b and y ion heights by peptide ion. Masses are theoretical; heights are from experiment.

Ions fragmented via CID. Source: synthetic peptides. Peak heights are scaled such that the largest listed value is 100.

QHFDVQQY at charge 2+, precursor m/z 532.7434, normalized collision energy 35
182.0812 36 y1
310.1397 14 y2
378.1772 14 b6++
413.1932 2 b3
438.1983 7 y3
442.2065 85 b7++
627.2885 18 b5
652.2937 2 y5
755.3471 34 b6
799.3621 2 y6
883.4057 100 b7

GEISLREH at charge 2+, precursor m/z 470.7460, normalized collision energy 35
156.0768 13 y1
187.0713 17 b2
277.6559 1 y4++
285.1194 4 y2
300.1554 8 b3
321.1719 15 y5++
377.7140 79 y6++
387.1874 48 b4
393.2112 5 b7++
441.2205 30 y3
442.2352 10 y7++
554.3045 38 y4
641.3365 100 y5
656.3726 10 b6
754.4206 24 y6
785.4152 27 b7

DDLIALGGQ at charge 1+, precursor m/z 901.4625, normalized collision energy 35
261.1194 2 y3
344.1452 5 b3
374.2034 25 y4
445.2405 49 y5
457.2293 8 b4
528.2664 41 b5
558.3246 6 y6
641.3505 100 b6
671.4086 4 y7
698.3719 66 b7
755.3934 91 b8
786.4356 2 y8

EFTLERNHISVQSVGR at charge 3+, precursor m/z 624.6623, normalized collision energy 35
232.1404 1 y2
277.1183 1 b2
331.2088 2 y3
418.2408 9 y4
423.2456 3 y8++
491.2500 18 b4
514.2514 25 b8++
546.2994 15 y5
548.7965 8 y10++
570.7935 46 b9++
614.3094 11 b10++
645.3679 16 y6
663.8437 3 b11++
691.3684 10 y12++
727.8730 7 b12++
732.3999 100 y7
747.9104 11 y13++
771.3890 2 b13++
776.3937 2 b6
798.4343 33 y14++
845.4839 13 y8
849.4339 2 b15++
871.9684 1 y15++
890.4366 3 b7
1027.4956 10 b8

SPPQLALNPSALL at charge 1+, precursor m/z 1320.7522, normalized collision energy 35
410.2034 4 b4
500.3079 12 y5
523.2875 17 b5
594.3246 21 b6
614.3508 10 y6
707.4086 56 b7
727.4349 6 y7
798.4720 6 y8
821.4516 100 b8
911.5560 4 y9
918.5043 8 b9
1005.5364 17 b10
1076.5735 63 b11
1136.6674 19 y11
1189.6576 60 b12

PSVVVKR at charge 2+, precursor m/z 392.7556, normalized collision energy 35
175.1190 14 y1
185.0921 12 b2
251.1790 2 y4++
284.1605 9 b3
300.7132 12 y5++
303.2139 7 y2
344.2292 13 y6++
383.2289 100 b4
402.2823 20 y3
482.2973 6 b5
501.3507 36 y4
600.4191 26 y5
610.3923 3 b6
687.4512 18 y6

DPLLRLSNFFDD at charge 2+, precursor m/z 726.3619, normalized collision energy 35
249.0717 8 y2
326.1711 6 b3
396.1401 14 y3
398.2398 1 b7++
439.2551 5 b4
455.2613 2 b8++
507.2380 2 y8++
528.7955 9 b9++
543.2086 28 y4
563.7800 4 y9++
595.3562 22 b5
602.3297 21 b10++
620.3220 4 y10++
657.2515 15 y5
659.8431 100 b11++
668.8484 9 y11++
708.4403 54 b6
744.2835 7 y6
795.4723 26 b7
857.3676 7 y7
909.5153 45 b8
1013.4687 9 y8
1056.5836 32 b9
1126.5527 7 y9
1203.6521 15 b10
1239.6368 2 y10

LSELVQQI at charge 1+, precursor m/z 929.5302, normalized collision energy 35
330.1660 7 b3
388.2191 22 y3
443.2500 10 b4
487.2875 9 y4
542.3184 33 b5
600.3715 6 y5
670.3770 53 b6
729.4141 10 y6
798.4356 100 b7
816.4462 4 y7

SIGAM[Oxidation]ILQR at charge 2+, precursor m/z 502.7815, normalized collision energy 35
175.1190 13 y1
201.1234 18 b2
258.1448 6 b3
303.1775 25 y2
329.1819 5 b4
338.6942 7 y5++
374.2127 2 y6++
402.7234 36 y7++
416.2616 25 y3
459.2655 8 y8++
476.2173 13 b5
529.3456 12 y4
589.3014 6 b6
676.3810 17 y5
702.3855 7 b7
747.4182 5 y6
804.4396 100 y7
830.4440 8 b8

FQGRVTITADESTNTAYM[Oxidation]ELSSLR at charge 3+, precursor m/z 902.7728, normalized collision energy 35
288.2030 5 y2
375.2350 32 y3
426.2182 9 y7++
452.2560 5 b8++
462.2671 66 y4
487.7745 5 b9++
489.2568 5 b4
507.7499 7 y8++
543.2684 9 y9++
545.2880 7 b10++
575.3511 20 y5
588.3253 7 b5
593.7922 11 y10++
609.8093 11 b11++
650.8137 9 y11++
653.3253 5 b12++
689.3729 7 b6
701.3376 11 y12++
704.3937 32 y6
744.8536 9 y13++
760.8706 18 b14++
802.4570 55 b7
809.3749 16 y14++
811.3945 48 b15++
846.9130 52 b16++
851.4291 39 y7
866.8884 16 y15++
928.4447 7 b17++
952.9307 11 y17++
974.5418 18 b9
1001.9624 7 b18++
1009.4728 7 y18++
1014.4924 100 y8
1059.9966 9 y19++
1066.4836 23 b19++
1085.5295 50 y9
1089.5687 16 b10
1109.5309 7 y20++
1123.0258 57 b20++
1166.5417 36 b21++
1186.5773 30 y10
1187.5814 23 y21++
1210.0577 9 b22++
1216.0922 5 y22++
1218.6113 18 b11
1280.1215 2 y23++
1300.6201 18 y11
1305.6433 9 b12
1401.6678 7 y12
1406.6910 7 b13
1488.6998 2 y13
1520.7340 7 b14
1692.8187 2 b16

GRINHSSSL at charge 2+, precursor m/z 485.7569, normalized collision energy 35
214.1299 14 b2
219.1339 14 y2
289.6615 19 b5++
306.1660 10 y3
333.1775 43 b6++
376.6935 62 b7++
393.1980 33 y4
420.2096 100 b8++
441.2568 24 b4
457.2462 29 y8++
530.2569 19 y5
578.3157 81 b5
644.2998 10 y6
665.3478 33 b6
752.3798 14 b7
757.3839 5 y7

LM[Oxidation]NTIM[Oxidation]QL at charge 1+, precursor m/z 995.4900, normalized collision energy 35
375.1697 5 b3
407.1959 66 y3
476.2173 33 b4
520.2800 18 y4
589.3014 47 b5
621.3276 17 y5
735.3705 50 y6
736.3368 52 b6
864.3954 100 b7
882.4059 11 y7

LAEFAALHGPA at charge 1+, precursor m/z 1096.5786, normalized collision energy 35
381.1881 14 y4
494.2722 4 y5
532.2766 1 b5
565.3093 4 y6
603.3137 11 b6
636.3464 2 y7
716.3978 13 b7
783.4148 9 y8
853.4567 100 b8
910.4781 94 b9
912.4574 4 y9
1007.5309 5 b10

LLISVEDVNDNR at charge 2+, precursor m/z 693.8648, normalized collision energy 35
227.1754 20 b2
289.1619 8 y2
340.2595 10 b3
366.6672 4 y6++
404.1888 10 y3
427.2915 7 b4
431.1885 1 y7++
480.7227 4 y8++
518.2318 39 y4
524.2387 12 y9++
526.3599 10 b5
580.7808 47 y10++
617.3002 15 y5
637.3228 22 y11++
655.4025 12 b6
732.3271 35 y6
770.4294 10 b7
861.3697 100 y7
869.4979 7 b8
960.4381 21 y8
983.5408 4 b9
1047.4701 60 y9
1098.5677 8 b10
1160.5542 24 y10
1212.6107 2 b11
1273.6383 1 y11